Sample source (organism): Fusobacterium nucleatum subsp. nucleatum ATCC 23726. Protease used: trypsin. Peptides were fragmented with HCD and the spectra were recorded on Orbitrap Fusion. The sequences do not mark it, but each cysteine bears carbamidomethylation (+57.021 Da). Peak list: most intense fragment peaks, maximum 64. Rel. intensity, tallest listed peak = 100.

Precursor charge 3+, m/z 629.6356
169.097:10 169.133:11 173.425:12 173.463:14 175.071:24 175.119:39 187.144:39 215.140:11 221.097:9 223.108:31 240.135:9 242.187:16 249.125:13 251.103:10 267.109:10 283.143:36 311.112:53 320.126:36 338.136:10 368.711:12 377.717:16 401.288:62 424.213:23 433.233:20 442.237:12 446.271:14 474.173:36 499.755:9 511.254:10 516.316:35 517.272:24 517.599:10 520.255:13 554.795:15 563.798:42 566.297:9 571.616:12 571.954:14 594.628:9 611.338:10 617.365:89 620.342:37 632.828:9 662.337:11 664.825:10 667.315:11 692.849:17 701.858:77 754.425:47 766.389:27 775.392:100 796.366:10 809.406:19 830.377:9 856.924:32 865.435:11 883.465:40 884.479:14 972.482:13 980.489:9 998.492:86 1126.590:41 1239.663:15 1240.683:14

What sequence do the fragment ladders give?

Neutral precursor mass: 1885.885 Da, from m/z 629.6356 at charge 3+.

y series, read from the C-terminus, starting from water plus a proton (19.018):
y1 175.119: +156.101 = R
y3 401.288: +226.169 = a gap consistent with L/I + L/I
y4 516.316: +115.028 = D
y5 617.365: +101.049 = T
y6 754.425: +137.060 = H
y7 883.465: +129.040 = E
y8 998.492: +115.027 = D
y9 1126.590: +128.098 = K
What remains between the final y ion and the whole peptide (MH+)? 760.30 = an unassigned stretch

Take a proton (1.007) as the start and read the b series from the N-terminus:
b2 175.071: +174.064 = a gap consistent with S + S
b3 338.136: +163.065 = Y

b 338.136 plus y 1126.590 differs from the neutral mass plus two protons by 423.17 = an unassigned stretch

These singly charged ions give only part of the sequence: <gap 174.064>Y<gap 423.17>KDEHTD<gap 226.169>R.

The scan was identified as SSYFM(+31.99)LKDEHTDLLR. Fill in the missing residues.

174.064: SS, 174.064 by calculation
423.17: FM(+31.99)L, 423.183 by calculation
226.169: LL, 226.168 by calculation
Its calculated mass is 1885.888 Da, and the precursor gives 1885.885.

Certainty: 0.90
Explained peaks: 175.071 is b2, 175.119 is y1, 223.108 is int. SY-CO, 242.187 is int. LK, 251.103 is int. SY, 267.109 is int. EH, 320.126 is b3-H2O, 338.136 is b3, 368.711 is y6-H2O 2+, 377.717 is y6 2+, 401.288 is y3, 433.233 is y7-H2O 2+, 442.237 is y7 2+, 474.173 is int. YFM(+31.99), 499.755 is y8 2+, 516.316 is y4, 554.795 is y9-H2O 2+, 563.798 is y9 2+, 571.616 is y13 3+, 571.954 is y13 3+ iso1, 611.338 is y10-H2O 2+, 617.365 is y5, 620.342 is y10 2+, 692.849 is y11-H2O 2+, 701.858 is y11 2+, 754.425 is y6, 766.389 is y12-H2O 2+, 775.392 is y12 2+, 856.924 is y13 2+, 883.465 is y7, 980.489 is y8-H2O, 998.492 is y8, 1126.590 is y9